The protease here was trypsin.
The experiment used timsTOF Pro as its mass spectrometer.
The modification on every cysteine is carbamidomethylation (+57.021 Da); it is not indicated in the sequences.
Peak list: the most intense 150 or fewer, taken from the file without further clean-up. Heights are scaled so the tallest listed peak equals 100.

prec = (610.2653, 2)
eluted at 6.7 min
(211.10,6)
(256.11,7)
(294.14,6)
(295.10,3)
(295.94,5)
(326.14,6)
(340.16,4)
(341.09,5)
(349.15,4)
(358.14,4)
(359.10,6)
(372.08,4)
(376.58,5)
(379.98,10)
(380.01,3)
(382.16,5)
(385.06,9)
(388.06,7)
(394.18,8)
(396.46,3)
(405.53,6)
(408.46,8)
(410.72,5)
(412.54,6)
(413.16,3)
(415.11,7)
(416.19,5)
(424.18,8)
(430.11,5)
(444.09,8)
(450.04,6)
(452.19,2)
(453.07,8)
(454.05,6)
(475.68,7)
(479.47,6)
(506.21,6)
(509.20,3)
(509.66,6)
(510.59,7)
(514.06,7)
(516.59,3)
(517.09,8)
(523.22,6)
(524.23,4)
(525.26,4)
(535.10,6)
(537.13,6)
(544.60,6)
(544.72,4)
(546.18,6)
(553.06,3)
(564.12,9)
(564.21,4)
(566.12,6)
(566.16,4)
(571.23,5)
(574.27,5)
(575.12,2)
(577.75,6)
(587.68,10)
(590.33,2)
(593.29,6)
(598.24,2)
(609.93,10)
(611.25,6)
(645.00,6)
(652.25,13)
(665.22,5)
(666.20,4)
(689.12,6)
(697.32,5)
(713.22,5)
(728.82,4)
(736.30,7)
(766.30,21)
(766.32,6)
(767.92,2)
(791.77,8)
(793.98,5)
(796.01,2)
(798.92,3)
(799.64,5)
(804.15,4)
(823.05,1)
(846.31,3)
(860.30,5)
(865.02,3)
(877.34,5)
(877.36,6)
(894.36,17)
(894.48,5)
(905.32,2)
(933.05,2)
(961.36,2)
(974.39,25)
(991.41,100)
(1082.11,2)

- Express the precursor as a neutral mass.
  From (m/z − 1.00728) × 2 we get 1218.516 Da.

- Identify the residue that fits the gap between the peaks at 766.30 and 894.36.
  The difference is 128.06, which corresponds to glutamine (Q), residue mass 128.06.

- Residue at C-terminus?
  It is lysine (K).

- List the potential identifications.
  EVPQNEESCK
Confidence in the match: 99%
Next best: none

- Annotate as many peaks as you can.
  211.10 is b2-H2O, 340.16 is PQN internal, 394.18 is y3, 523.22 is y4, 652.25 is y5, 697.32 is b6, 766.30 is y6, 877.34 is y7-NH3, 894.36 is y7, 974.39 is y8-NH3, 991.41 is y8